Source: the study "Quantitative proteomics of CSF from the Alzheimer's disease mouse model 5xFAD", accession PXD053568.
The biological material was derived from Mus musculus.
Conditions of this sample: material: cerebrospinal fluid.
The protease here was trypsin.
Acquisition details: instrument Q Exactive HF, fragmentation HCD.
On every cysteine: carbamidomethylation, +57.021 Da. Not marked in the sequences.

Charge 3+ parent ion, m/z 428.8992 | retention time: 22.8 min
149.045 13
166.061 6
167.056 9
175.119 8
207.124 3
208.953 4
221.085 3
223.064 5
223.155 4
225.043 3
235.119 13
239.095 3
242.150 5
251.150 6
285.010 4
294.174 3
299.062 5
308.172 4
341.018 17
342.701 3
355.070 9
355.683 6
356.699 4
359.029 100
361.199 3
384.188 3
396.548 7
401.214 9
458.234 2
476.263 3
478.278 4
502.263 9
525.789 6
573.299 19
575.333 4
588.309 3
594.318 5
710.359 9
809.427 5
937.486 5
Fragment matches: y5 (573.299) | b2 (235.119) | y4 (502.263) | y3 (401.214) | y6 (710.359) | y1 (175.119) | y10³⁺ (396.548) | y9²⁺ (525.789) | y6²⁺ (355.683) | y7 (809.427) | y8 (937.486) | y10²⁺ (594.318) | b5 (575.333) | internal VHA (308.172) | b6²⁺ (356.699) | internal HLQV (478.278) | a2 (207.124) | b4 (476.263) | y3-NH3 (384.188)
Call: PHLQVHATPER
Certainty: very high
Modifications: none; Theoretical neutral mass: 1283.6735 Da; Mass error: +1.8 ppm; Bonds covered: 9 of 10; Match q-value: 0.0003; Protein match: Inter alpha-trypsin inhibitor, heavy chain 4 (Itih4, A6X935); Location: 802-812; Precursor neutral mass: 1283.676 Da